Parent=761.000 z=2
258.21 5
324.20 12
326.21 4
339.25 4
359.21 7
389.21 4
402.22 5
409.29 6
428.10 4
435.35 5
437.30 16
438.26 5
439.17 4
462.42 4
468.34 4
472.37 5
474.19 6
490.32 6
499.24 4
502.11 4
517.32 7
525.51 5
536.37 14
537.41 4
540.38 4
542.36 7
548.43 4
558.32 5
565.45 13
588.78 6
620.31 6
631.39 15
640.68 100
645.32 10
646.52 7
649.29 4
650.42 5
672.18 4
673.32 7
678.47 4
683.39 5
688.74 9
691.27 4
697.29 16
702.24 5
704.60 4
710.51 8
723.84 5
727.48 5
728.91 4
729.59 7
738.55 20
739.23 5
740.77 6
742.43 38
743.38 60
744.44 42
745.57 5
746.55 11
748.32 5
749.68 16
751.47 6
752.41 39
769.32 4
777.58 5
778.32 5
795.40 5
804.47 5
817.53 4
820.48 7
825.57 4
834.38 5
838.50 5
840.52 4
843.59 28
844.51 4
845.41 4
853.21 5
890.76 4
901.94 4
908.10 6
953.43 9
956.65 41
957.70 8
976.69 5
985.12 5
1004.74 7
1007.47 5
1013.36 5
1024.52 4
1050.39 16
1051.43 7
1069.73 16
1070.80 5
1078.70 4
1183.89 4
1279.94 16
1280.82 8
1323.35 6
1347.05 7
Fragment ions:
389.21 → y3
517.32 → y4
631.39 → y5
744.44 → y6
843.59 → y7
956.65 → y8
1069.73 → y9
1279.94 → y11
640.68 → y11++
697.29 → y12++
339.25 → b3
565.45 → b5
678.47 → b6
777.58 → b7
890.76 → b8
1004.74 → b9
1347.05 → b12
727.48 → y6-NH3
825.57 → y7-H2O
435.35 → b4-NH3
548.43 → b5-NH3
749.68 → a7
976.69 → a9
752.41 → p-H2O++
745.57 → y6 isotope
844.51 → y7 isotope
957.70 → y8 isotope
1070.80 → y9 isotope
1280.82 → y11 isotope
What it could be:
  KLPLILVINKVDR, probability 0.99
Modified residues: none
Chemical formula: C71H129N19O17
Theoretical neutral mass: 1519.9814 Da
Intensity explained: 46%
Species: Cutibacterium granulosum
Observed mass: 1519.985 Da

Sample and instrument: The material is from Cutibacterium granulosum DSM 20700. Digestion was done with trypsin. The spectra come from Orbitrap Fusion Lumos, and fragmentation was by CID. Fragment masses are of low resolution, good to about 0.5 m/z.